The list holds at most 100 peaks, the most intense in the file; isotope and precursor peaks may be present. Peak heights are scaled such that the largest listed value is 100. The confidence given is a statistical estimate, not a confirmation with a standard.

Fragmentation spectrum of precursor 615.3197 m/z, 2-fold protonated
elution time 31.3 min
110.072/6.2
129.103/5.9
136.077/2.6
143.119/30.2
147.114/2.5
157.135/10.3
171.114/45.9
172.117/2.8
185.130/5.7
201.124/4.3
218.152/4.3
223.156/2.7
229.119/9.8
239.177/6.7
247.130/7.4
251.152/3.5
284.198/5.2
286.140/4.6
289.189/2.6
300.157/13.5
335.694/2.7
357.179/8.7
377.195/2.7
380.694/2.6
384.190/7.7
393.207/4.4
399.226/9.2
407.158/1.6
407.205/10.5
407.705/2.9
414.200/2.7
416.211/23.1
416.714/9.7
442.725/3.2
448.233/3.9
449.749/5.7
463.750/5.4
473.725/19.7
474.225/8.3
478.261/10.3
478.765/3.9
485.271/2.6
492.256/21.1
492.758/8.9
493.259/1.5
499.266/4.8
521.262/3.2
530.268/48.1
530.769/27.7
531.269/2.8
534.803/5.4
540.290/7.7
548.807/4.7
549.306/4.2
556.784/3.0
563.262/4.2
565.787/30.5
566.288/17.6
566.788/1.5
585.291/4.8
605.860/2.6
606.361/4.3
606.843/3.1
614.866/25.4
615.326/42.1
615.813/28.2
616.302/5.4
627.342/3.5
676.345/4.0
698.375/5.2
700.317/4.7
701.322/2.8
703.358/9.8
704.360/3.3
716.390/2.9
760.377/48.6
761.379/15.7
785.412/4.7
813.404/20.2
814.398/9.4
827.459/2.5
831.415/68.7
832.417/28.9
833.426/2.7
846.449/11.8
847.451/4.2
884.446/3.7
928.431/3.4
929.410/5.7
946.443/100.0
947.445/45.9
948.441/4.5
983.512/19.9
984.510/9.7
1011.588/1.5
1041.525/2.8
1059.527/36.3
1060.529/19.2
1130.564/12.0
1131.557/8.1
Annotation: y8 = 946.443, y7 = 831.415, y6 = 760.377, y9^2+ = 530.268, b2 = 171.114, y8 isotope = 947.445, y9 = 1059.527, y10^2+ = 565.787, a2 = 143.119, y7 isotope = 832.417, y9^2+ isotope = 530.769, y7^2+ = 416.211, b9^2+ = 492.256, y7-18 = 813.404, b9 = 983.512, y8^2+ = 473.725, y9 isotope = 1060.529, y10^2+ isotope = 566.288, y6 isotope = 761.379, int. AID = 300.157, y10 = 1130.564, b8 = 846.449, y7-18^2+ = 407.205, int. AI-28 = 157.135, y5 = 703.358, y2-18 = 229.119, b9 isotope = 984.510, y7^2+ isotope = 416.714, b4 = 399.226, b9^2+ isotope = 492.758, int. IDAG = 357.179, y8^2+ isotope = 474.225, y4 = 540.290, y3 = 384.190, y2 = 247.130, imm H = 110.072, y8-17 = 929.410, int. AI = 185.130, b3 = 284.198, b10^2+ = 548.807, y8 2nd isotope = 948.441, b8 isotope = 847.451, b10^2+ isotope = 549.306, int. AGYR = 448.233, int. HI = 251.152, y8-18 = 928.431, y5 isotope = 704.360, y9-18^2+ = 521.262, y10-18^2+ = 556.784, y7-18^2+ isotope = 407.705, y9-18 = 1041.525, y9^2+ 2nd isotope = 531.269, b2 isotope = 172.117, y7 2nd isotope = 833.426, int. HI-28 = 223.156, int. GYR = 377.195, imm Y = 136.077, y6^2+ = 380.694, int. DAGY = 407.158, b9^2+ 2nd isotope = 493.259, y10^2+ 2nd isotope = 566.788
What it could be:
#1 VAIDAGYRHID (99%)
Intensity explained: 78%
Backbone bonds with an ion: 10 of 10
From protein: Aldo-keto reductase family 1 member B10 (AKR1B10, O60218)
Protein's organism: Homo sapiens
Precursor neutral mass: 1228.625 Da
Order not shown by the fragments: none

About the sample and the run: Source organism: Homo sapiens. Fragment ions were generated by HCD.